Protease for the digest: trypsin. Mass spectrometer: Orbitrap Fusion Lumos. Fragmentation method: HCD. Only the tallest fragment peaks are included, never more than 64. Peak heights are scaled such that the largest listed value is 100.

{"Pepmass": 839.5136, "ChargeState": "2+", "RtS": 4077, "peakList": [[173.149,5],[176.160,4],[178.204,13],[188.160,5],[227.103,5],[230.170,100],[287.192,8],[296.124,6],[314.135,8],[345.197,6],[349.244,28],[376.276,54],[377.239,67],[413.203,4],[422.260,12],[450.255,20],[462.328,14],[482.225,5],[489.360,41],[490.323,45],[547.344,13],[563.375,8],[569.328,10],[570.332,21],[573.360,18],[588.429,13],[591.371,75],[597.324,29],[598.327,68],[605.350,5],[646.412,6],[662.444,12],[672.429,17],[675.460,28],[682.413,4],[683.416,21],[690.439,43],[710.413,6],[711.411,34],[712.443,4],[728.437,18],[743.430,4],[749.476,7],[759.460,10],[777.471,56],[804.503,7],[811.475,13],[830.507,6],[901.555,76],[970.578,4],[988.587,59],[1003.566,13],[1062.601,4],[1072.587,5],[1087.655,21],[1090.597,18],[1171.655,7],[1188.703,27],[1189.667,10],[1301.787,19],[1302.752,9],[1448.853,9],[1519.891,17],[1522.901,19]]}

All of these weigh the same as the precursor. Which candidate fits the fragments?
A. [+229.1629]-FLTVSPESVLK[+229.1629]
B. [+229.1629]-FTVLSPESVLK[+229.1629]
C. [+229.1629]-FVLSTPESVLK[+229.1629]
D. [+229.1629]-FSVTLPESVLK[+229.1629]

Answer: A

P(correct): 99%
Ion assignments:
230.170 → whole tag
901.555 → y6
591.371 → b3
377.239 → b1
988.587 → y7
777.471 → b5
376.276 → y1
490.323 → b2
690.439 → b4
489.360 → y2
349.244 → a1
675.460 → y4
1188.703 → y9
1087.655 → y8
1301.787 → y10
1090.597 → b8
573.360 → b3-H2O
672.429 → b4-H2O
462.328 → a2
1003.566 → b7
588.429 → y3
662.444 → a4
759.460 → b5-H2O
1189.667 → b9
1302.752 → b10
314.135 → internal SPE
563.375 → a3
1171.655 → b9-H2O
749.476 → a5
804.503 → y5
830.507 → precursor-H2O++
296.124 → internal SPE-H2O
1072.587 → b8-H2O
227.103 → internal PE
413.203 → internal VSPE
1062.601 → a8
970.578 → y7-H2O